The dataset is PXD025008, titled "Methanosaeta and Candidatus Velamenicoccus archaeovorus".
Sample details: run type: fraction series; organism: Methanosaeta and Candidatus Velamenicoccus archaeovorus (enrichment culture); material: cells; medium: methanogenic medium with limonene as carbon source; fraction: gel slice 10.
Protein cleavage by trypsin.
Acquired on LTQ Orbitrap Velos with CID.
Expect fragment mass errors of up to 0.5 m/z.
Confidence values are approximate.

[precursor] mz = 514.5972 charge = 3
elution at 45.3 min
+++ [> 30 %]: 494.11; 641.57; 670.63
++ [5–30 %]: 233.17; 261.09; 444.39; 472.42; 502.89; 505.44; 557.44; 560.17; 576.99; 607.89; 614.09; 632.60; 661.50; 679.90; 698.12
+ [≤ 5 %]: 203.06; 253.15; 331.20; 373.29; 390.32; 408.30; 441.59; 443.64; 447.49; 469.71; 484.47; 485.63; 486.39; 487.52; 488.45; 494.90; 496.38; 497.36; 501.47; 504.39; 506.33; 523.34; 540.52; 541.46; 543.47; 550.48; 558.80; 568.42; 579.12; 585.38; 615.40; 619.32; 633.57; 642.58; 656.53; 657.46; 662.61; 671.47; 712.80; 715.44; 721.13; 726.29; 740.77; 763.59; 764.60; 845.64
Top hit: TTIFRFDGVPM(+15.99)GGK (prob. 0.99)
Modified residues: oxidation on M11
Chemical formula: C69H108N18O20S
Monoisotopic mass: 1540.7708 Da
Matched intensity: 47%
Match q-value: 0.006
Annotation:
| m/z | ion |
|---|---|
| 505.44 | y5 |
| 506.33 | y5 isotope |
| 540.52 | y10^2 |
| 614.09 | y11^2 |
| 632.60 | b11-H2O^2 |
| 641.57 | b11^2 |
| 670.63 | y12^2 |
| 721.13 | y13^2 |